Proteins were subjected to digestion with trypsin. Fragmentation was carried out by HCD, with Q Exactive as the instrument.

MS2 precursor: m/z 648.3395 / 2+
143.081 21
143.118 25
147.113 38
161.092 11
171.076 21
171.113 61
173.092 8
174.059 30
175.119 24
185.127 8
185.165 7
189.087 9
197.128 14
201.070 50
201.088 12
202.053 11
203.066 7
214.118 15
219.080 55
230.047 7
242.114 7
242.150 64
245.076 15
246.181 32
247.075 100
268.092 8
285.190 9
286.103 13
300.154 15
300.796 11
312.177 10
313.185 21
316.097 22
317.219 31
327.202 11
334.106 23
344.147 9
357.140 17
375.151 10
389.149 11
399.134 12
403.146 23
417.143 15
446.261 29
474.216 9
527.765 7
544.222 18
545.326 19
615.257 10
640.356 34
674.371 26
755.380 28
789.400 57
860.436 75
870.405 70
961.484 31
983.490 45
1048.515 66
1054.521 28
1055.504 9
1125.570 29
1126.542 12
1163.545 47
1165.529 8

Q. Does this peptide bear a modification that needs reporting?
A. Negative.

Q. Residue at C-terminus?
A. It is arginine (R).

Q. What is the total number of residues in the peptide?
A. Length: 13 residues.

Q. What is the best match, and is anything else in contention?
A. VAAALDDGSALHR - very high

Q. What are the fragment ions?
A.
143.12 a2
171.11 b2
175.12 y1
214.12 internal AAA
242.15 b3
285.19 a4
300.15 internal ALD
312.18 y2
313.19 b4
327.20 internal AAAL
344.15 internal LDD
527.77 y10^2
640.36 y6
755.38 y7
870.41 y8
983.49 y9
1054.52 y10
1125.57 y11
Probably co-isolated: MDSTANEVEAVK (2+, m/z 647.31): y1 147.11, y2 246.18, b2 247.08, y3 317.22, b3 334.11, y4 446.26, y5 545.33, y6 674.37